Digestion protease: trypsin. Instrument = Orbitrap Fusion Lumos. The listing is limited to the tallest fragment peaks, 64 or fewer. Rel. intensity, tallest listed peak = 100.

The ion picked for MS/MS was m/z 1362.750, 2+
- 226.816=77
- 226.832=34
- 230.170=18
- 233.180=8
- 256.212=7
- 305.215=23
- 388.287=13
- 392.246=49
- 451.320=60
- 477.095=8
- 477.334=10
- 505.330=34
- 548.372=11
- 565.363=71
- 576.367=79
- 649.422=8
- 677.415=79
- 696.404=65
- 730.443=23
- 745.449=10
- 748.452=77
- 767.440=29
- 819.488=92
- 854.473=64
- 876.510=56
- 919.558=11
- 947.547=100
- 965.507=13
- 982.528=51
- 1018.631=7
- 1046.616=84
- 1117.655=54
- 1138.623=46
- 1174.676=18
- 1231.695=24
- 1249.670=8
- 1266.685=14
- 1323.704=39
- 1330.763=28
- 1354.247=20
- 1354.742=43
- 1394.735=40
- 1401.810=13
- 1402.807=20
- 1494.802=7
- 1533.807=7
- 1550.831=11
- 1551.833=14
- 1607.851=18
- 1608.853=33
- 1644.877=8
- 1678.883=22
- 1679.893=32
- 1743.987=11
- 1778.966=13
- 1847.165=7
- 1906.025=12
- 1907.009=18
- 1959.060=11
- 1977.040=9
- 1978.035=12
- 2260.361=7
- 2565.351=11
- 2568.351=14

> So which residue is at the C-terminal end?
The residue is lysine (K).

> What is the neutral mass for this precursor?
2723.485 Da, i.e. (m/z − 1.00728) × 2.

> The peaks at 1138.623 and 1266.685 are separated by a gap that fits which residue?
The match is glutamine (Q): gap 128.062, residue mass 128.059.

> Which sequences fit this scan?
(+304.21)-SLATAAGAVAGGVAGQGVQSAMNK(+304.21)
Certainty: 99%

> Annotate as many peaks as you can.
ion	m/z
cleaved tag	305.215
b(1)	392.246
y(1)	451.320
a(2)	477.334
b(2)	505.330
a(3)	548.372
y(2)	565.363
b(3)	576.367
a(4)	649.422
b(4)	677.415
y(3)	696.404
b(5)-H2O	730.443
b(5)	748.452
y(4)	767.440
b(6)	819.488
y(5)	854.473
b(7)	876.510
a(8)	919.558
b(8)	947.547
y(6)-NH3	965.507
y(6)	982.528
b(9)	1046.616
b(10)	1117.655
y(8)	1138.623
b(11)	1174.676
b(12)	1231.695
y(9)	1266.685
y(10)	1323.704
b(13)	1330.763
precursor-NH3^2	1354.247
precursor-NH3^2 13C	1354.742
y(11)	1394.735
b(14)	1401.810
b(14) 13C	1402.807
y(13)-NH3	1533.807
y(13)	1550.831
y(13) 13C	1551.833
y(14)	1607.851
y(14) 13C	1608.853
y(15)	1678.883
y(15) 13C	1679.893
y(18)	1906.025
y(19)	1977.040
y(19) 13C	1978.035

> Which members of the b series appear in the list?
b1, b2, b3, b4, b5, b6, b7, b8, b9, b10, b11, b12, b13 and b14.

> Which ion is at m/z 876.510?
The peak at m/z 876.510 belongs to b(7), i.e. the first 7 residues (SLATAAG), charge 1+.